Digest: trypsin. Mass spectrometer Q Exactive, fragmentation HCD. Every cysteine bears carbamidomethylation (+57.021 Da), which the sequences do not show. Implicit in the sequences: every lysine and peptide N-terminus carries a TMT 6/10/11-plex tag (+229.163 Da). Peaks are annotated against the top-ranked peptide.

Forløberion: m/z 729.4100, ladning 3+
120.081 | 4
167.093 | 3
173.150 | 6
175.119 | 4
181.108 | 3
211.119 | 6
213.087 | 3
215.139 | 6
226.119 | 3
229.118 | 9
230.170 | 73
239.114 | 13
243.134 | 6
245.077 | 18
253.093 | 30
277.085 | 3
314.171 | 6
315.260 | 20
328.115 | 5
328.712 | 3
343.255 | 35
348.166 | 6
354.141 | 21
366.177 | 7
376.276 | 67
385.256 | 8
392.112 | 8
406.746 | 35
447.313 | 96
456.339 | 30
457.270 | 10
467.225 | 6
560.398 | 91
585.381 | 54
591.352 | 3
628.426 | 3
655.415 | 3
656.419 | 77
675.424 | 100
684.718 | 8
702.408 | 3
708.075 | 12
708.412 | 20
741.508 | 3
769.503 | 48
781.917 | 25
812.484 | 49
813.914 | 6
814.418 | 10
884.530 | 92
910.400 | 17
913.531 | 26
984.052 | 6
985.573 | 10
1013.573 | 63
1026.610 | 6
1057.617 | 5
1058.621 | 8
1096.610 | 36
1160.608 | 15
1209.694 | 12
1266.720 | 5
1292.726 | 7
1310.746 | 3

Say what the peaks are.
376.28 = y1 | 447.31 = y2 | 560.40 = y3 | 675.42 = y4 | 812.48 = y5 | 406.75 = y5 2+ | 913.53 = y6 | 457.27 = y6 2+ | 1026.61 = y7 | 343.26 = b1 | 456.34 = b2 | 585.38 = b3 | 656.42 = b4 | 769.50 = b5 | 884.53 = b6 | 1013.57 = b7 | 1160.61 = b8 | 813.91 = b12 2+ | 1096.61 = b8-CH4SO | 1209.69 = b9-CH4SO | 1310.75 = b10-CH4SO | 315.26 = a1 | 628.43 = a4 | 741.51 = a5 | 985.57 = a7 | 708.08 = p-CH4SO 3+ | 211.12 = int TH-CO | 215.14 = int LT | 229.12 = int LD | 239.11 = int TH | 243.13 = int LE | 245.08 = int DE | 253.09 = int HD | 277.09 = int EM[Oxidation] | 314.17 = int LEA | 354.14 = int THD | 366.18 = int HDI | 392.11 = int DEM[Oxidation] | 467.23 = int LTHD | 230.17 = cleaved tag | 708.41 = p-CH4SO 3+ 13C | 814.42 = b12 2+ 13C

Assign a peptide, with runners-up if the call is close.
LLEALDEM[Oxidation]LTHDIAK
Confidence in the match: 0.99

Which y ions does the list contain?
y1, y2, y3, y4, y5, y6 and y7.

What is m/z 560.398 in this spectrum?
The m/z 560.398 peak is y3, meaning the last 3 residues (IAK), charge 1+.